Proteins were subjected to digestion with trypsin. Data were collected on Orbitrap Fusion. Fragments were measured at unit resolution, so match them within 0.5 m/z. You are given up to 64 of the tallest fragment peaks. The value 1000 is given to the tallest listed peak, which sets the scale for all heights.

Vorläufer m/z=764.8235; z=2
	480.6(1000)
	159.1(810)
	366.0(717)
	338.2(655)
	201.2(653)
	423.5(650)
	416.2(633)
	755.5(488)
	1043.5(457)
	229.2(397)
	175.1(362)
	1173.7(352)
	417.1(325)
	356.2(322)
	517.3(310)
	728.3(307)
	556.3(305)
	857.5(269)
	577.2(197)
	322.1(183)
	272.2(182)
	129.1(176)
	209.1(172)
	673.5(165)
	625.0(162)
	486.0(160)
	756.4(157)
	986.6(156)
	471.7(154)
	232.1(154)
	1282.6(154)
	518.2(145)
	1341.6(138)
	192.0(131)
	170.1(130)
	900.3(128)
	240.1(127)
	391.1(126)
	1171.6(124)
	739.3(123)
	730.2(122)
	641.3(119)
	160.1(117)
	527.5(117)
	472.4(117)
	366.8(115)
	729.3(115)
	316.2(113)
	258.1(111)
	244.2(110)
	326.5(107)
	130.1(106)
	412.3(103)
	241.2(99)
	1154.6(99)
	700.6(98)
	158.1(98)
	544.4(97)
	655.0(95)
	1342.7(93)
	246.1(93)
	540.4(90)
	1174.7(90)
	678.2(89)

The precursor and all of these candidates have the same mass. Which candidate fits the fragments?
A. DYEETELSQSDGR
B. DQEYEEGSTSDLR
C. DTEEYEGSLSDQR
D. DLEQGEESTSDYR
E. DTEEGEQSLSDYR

Pick D, DLEQGEESTSDYR. Matched b and y ions stand at 2 for A, 3 for B, 2 for C, 11 for D and 4 for E.

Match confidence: very high
Fragment assignments:
338.2 → y2
201.2 → a2
755.5 → precursor-18(2+)
1043.5 → y9
229.2 → b2
175.1 → y1
728.3 → y6
857.5 → y7
986.6 → y8
1282.6 → y11-18
1171.6 → y10
641.3 → y5
729.3 → y6 13C
158.1 → y1-17
540.4 → y4